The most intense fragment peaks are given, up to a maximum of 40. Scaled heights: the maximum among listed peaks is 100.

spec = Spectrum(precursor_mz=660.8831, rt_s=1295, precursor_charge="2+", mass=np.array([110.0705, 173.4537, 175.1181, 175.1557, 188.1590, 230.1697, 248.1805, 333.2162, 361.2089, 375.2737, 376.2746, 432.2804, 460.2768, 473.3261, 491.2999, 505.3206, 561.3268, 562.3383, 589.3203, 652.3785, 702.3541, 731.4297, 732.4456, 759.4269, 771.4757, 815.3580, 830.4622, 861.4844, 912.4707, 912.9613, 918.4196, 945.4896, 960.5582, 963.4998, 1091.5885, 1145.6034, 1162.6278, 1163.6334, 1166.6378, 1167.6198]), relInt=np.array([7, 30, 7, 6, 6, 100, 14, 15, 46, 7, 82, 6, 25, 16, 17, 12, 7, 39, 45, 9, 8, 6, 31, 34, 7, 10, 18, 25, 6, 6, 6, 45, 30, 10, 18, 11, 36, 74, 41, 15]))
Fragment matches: y1 +K(+229.16) at 376.2746; y2 +D at 491.2999; y3 +A at 562.3383; y5 +AV at 732.4456; y6 +E at 861.4844; y7 +V at 960.5582; b1 +(+229.16)-M at 361.2089; b2 +V at 460.2768; b3 +E at 589.3203; b5 +AV at 759.4269; b6 +A at 830.4622; b7 +D at 945.4896; a1 at 333.2162; a2 at 432.2804; a3 at 561.3268; a5 at 731.4297; cleaved tag at 230.1697
Best candidate: (+229.16)-MVEAVADK(+229.16) (very strong)
Elemental formula: C52[13C]8H103N11[15N]2O17S
Calculated mass: 1319.7525 Da
Backbone bonds with an ion: 6 of 7
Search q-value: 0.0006
Neutral mass: 1319.752 Da
Order not fixed by the main ion series: A4-V5

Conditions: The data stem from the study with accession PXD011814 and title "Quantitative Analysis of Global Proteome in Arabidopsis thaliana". Species sampled: Arabidopsis thaliana. Experimental condition: material: seedling. The enzyme used for digestion was trypsin. The spectra come from Q Exactive, and fragmentation was by HCD.